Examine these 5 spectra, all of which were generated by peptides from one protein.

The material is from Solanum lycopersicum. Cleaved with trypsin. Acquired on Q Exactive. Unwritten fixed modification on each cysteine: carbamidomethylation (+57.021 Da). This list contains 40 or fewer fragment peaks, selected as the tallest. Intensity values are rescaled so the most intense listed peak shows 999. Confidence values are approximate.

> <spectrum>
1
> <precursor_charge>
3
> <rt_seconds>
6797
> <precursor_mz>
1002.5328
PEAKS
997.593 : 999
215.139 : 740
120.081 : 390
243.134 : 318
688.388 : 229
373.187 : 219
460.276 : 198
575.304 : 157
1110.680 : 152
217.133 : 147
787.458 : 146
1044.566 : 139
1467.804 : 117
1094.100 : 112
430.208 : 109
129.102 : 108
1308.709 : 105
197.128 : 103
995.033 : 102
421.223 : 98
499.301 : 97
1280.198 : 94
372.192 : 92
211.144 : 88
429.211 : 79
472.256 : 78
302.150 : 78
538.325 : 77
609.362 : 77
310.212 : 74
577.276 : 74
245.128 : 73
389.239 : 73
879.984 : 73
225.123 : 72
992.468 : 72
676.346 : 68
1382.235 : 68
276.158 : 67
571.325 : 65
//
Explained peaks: y2 at 276.158; y3 at 389.239; y4 at 460.276; y5 at 575.304; y6 at 688.388; y7 at 787.458; y9 at 997.593; y9 2+ at 499.301; y10 at 1110.680; y13 at 1467.804; y15 2+ at 879.984; y17 2+ at 995.033; y18 2+ at 1044.566; y19 2+ at 1094.100; y22 2+ at 1280.198; y23 2+ at 1308.709; y24 2+ at 1382.235; b2 at 243.134; y1-H2O at 129.102; b2-H2O at 225.123; b3-H2O at 372.192; b4-H2O at 429.211; a2 at 215.139; int(LP) at 211.144; int(PF-CO) at 217.133; int(PF) at 245.128; int(FGP) at 302.150; int(PLV) at 310.212; int(PFQ) at 373.187; int(GPFQ) at 430.208; int(PFQV) at 472.256; int(PLVLD) at 538.325; int(PFQVV) at 571.325; int(PLVLDA) at 609.362; imm(F) at 120.081
Putative peptide: EIFGPFQVVTEYKDNQLPLVLDALEK
Estimated probability: 99%

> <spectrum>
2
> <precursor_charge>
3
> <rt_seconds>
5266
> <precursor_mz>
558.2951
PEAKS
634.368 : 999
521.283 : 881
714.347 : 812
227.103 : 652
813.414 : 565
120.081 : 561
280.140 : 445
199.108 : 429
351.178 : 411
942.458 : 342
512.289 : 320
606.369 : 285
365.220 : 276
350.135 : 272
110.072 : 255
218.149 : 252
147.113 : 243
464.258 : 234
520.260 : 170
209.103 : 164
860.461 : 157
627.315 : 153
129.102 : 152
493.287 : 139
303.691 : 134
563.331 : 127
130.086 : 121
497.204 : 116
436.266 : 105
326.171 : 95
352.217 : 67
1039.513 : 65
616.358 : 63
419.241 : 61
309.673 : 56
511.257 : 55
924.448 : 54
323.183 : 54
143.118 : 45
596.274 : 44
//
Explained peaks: y1 at 147.113; y2 at 218.149; y3 at 365.220; y4 at 512.289; y5 at 627.315; y6 at 714.347; y7 at 813.414; y8 at 942.458; y9 at 1039.513; y9 2+ at 520.260; b3 at 280.140; b4 at 351.178; b5 at 464.258; b6 at 521.283; b7 at 634.368; b9 at 860.461; y1-H2O at 129.102; y1-NH3 at 130.086; y8-H2O at 924.448; y9-H2O 2+ at 511.257; b7-H2O at 616.358; a4 at 323.183; a5 at 436.266; a6 at 493.287; a7 at 606.369; int(PE-CO) at 199.108; int(AH) at 209.103; int(PE) at 227.103; int(PEV) at 326.171; int(SDF) at 350.135; int(SDFF) at 497.204; imm(H) at 110.072; imm(F) at 120.081
Putative peptide: AAHALGLPEVSDFFAK
Estimated probability: 99%

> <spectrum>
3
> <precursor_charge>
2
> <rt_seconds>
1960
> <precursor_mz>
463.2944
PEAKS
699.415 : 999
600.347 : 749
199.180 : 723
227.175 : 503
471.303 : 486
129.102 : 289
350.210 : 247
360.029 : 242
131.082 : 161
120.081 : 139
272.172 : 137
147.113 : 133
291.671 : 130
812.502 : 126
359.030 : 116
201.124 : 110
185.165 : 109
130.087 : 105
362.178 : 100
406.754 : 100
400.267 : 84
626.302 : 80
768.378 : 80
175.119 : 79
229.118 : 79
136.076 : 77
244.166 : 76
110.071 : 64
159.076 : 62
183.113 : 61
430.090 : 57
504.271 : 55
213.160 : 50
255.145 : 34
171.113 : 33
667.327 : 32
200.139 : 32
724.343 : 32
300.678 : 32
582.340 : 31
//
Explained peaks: y1 at 175.119; y2 at 272.172; y3 at 400.267; y4 at 471.303; y5 at 600.347; y5 2+ at 300.678; y6 at 699.415; y6 2+ at 350.210; y7 at 812.502; y7 2+ at 406.754; b2 at 227.175; y2-NH3 at 255.145; y5-H2O at 582.340; y5-H2O 2+ at 291.671; a2 at 199.180; int(LV-CO) at 185.165; int(AK) at 200.139; int(VE-CO) at 201.124; int(LV) at 213.160; int(VE) at 229.118
Putative peptide: LLVEAKPR
Estimated probability: 99%

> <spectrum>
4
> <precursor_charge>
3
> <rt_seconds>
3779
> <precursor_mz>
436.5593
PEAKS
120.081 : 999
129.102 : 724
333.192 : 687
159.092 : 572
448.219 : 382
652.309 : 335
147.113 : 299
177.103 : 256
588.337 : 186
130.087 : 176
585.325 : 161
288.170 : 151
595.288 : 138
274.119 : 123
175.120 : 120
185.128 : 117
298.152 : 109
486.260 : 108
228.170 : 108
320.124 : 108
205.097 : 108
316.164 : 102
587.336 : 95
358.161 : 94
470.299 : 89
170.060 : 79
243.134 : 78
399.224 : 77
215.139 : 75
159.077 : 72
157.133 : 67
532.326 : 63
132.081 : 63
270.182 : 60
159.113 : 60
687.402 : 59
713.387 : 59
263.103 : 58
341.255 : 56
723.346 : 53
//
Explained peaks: y1 at 147.113; y2 at 333.192; y3 at 448.219; y4 at 595.288; y5 at 652.309; y6 at 723.346; b2 at 228.170; b3 at 341.255; b4 at 470.299; b5 at 585.325; b7 at 713.387; y1-H2O at 129.102; y1-NH3 at 130.087; y2-NH3 at 316.164; int(GF-CO) at 177.103; int(GF) at 205.097; int(LE-CO) at 215.139; int(LE) at 243.134; int(FD) at 263.103; int(GFD) at 320.124; int(LED) at 358.161; imm(F) at 120.081; imm(W) at 159.092
Putative peptide: VKLEDAGFDWK
Estimated probability: 99%

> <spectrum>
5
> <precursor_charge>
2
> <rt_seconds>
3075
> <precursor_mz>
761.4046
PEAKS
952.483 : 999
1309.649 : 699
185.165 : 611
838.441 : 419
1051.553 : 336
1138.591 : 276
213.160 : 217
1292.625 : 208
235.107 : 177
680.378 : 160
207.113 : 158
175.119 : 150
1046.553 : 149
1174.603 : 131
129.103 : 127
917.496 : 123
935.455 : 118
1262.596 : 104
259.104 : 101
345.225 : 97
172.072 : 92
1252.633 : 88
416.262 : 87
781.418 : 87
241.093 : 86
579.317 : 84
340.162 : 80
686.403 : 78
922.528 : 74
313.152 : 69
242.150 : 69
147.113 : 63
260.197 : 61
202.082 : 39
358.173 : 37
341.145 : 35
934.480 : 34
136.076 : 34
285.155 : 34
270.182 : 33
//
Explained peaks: y1 at 175.119; y3 at 345.225; y4 at 416.262; y6 at 680.378; y7 at 781.418; y8 at 838.441; y9 at 952.483; y10 at 1051.553; y11 at 1138.591; y12 at 1252.633; y13 at 1309.649; b2 at 213.160; b3 at 270.182; y9-H2O at 934.480; y9-NH3 at 935.455; y13-NH3 at 1292.625; a2 at 185.165; int(GN) at 172.072; int(NS) at 202.082; int(YA-CO) at 207.113; int(YA) at 235.107; int(GNS-H2O) at 241.093; int(AGL) at 242.150; int(GNS) at 259.104; int(IGN) at 285.155; int(GNSV) at 358.173; imm(Y) at 136.076
Putative peptide: VIGNSVNGTTYAGLR
Estimated probability: 99%

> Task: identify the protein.
Aldehyde dehydrogenase domain-containing protein (ADH12A1, A0A3Q7H0W4).

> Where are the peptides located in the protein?
AAHALGLPEVSDFFAK (125-140), LLVEAKPR (269-276), VKLEDAGFDWK (298-308), EIFGPFQVVTEYKDNQLPLVLDALEK (440-465), VIGNSVNGTTYAGLR (485-499).

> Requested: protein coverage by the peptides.
Of 555 residues, they cover 76 (14%).